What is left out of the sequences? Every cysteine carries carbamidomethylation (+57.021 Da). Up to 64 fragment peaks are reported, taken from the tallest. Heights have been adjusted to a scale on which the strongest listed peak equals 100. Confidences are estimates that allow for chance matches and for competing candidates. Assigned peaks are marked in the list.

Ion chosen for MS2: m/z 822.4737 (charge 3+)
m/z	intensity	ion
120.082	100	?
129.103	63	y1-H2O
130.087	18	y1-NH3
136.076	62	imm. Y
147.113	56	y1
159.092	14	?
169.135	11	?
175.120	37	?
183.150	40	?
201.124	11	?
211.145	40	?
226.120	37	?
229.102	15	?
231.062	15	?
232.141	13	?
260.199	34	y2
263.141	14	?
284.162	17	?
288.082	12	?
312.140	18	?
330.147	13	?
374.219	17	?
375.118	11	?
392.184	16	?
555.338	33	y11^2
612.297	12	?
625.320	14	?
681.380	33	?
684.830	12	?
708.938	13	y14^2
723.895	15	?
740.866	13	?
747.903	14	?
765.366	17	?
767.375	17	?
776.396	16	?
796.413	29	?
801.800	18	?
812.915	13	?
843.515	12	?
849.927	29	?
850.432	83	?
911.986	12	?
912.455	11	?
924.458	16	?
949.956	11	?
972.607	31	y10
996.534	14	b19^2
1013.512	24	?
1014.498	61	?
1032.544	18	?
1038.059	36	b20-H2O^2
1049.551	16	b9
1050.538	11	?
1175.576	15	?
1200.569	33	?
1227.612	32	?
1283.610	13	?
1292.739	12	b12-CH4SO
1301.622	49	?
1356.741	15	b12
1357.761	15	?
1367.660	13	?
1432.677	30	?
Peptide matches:
* LVVRPM(ox)YSSPPIHGASIVATILK (prob. 90%)
Mods: oxidation on M6; Monoisotopic mass: 2464.3876 Da; Precursor error: +4.7 ppm; Matched intensity: 26%

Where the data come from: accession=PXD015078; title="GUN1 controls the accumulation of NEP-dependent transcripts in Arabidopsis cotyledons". Sample organism: Arabidopsis thaliana. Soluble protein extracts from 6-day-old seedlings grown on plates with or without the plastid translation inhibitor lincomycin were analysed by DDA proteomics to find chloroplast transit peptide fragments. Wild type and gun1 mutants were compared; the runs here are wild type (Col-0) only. Sample details: strain: Col-0; genotype: wild type; material: seedlings (cotyledons); treatment: none (no lincomycin); time: 6 days after sowing; extract: soluble protein fraction. Proteins were subjected to digestion with trypsin. Mass spectrometer: Q Exactive.